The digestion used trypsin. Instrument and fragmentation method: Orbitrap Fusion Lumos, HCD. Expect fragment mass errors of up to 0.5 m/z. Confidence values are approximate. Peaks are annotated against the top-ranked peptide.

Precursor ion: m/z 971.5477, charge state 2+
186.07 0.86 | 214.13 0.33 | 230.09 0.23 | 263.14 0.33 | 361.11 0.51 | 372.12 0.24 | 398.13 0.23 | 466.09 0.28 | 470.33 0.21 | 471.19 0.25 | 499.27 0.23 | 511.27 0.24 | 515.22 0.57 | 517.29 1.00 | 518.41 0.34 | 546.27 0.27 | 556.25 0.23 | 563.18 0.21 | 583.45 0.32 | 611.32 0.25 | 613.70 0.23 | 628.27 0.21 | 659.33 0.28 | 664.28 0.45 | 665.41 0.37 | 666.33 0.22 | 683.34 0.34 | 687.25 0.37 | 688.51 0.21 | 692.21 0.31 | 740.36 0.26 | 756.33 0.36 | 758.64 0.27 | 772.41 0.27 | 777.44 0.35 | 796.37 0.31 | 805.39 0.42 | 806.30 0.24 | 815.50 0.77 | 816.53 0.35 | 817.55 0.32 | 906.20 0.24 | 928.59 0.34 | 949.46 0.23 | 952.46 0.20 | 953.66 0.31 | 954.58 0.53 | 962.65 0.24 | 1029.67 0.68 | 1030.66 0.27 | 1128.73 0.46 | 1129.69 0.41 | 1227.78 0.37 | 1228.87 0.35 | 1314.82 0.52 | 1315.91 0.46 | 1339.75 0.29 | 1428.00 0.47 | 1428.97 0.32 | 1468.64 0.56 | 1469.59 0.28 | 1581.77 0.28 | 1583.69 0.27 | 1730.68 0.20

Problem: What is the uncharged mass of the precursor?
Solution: A neutral mass of 1941.081 Da follows from (m/z − 1.00728) × 2.

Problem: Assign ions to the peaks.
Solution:
ion	m/z
y5	546.27
y6	659.33
y7	758.64
y8	815.50
y9	928.59
y10	1029.67
y11	1128.73
y12	1227.78
y13	1314.82
y14	1428.00
b5	515.22
b6	628.27
b4-H2O	398.13
b6-NH3	611.32
b8-H2O	796.37
precursor-H2O++	962.65
y8 iso1	816.53
y10 iso1	1030.66
y11 iso1	1129.69
y12 iso1	1228.87
y13 iso1	1315.91
y14 iso1	1428.97

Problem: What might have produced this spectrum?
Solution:
1. GETQVLSVVTLGVLGDVQK [almost certain, 99%]

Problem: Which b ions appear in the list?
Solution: b5 and b6.

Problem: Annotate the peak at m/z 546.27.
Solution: The ion at m/z 546.27 is y5, corresponding to the last 5 residues (GDVQK), charge 1+.

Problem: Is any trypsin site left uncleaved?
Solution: Missed sites: 0.